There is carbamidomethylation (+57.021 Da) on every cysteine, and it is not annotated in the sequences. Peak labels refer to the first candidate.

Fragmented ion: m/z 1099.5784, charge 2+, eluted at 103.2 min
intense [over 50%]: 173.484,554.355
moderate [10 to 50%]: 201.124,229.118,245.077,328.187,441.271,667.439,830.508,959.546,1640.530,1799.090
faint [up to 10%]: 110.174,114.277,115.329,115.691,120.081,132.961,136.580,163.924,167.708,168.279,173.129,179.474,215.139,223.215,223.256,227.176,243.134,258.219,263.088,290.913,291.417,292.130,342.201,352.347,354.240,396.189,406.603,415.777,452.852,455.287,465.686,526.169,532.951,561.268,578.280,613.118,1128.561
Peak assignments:
m/z 263.088: y_2
m/z 229.118: b_2
m/z 328.187: b_3
m/z 441.271: b_4
m/z 554.355: b_5
m/z 667.439: b_6
m/z 830.508: b_7
m/z 959.546: b_8
m/z 245.077: y_2-18
m/z 201.124: a_2
m/z 215.139: internal-LE-28
m/z 227.176: internal-IL
m/z 243.134: internal-LE
m/z 292.130: internal-SGF
m/z 120.081: Imm-F
Top candidate: DLVILLYETALLSSGFSLED 90%
Modifications: none
Chemical formula: C101H160N20O34
Calculated mass: 2197.1406 Da
Precursor error: +0.8 ppm
Backbone bonds with an ion: 8 of 19
Organism: Homo sapiens
Neutral mass: 2197.142 Da

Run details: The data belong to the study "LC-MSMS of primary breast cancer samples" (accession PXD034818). This one is from Homo sapiens. Sample details: material: primary breast tumour tissue; clinical group: breast cancer; treatment: none (no chemotherapy before resection); extract: MHC class I-associated peptides. Enzyme: trypsin. Instrument = Orbitrap Fusion.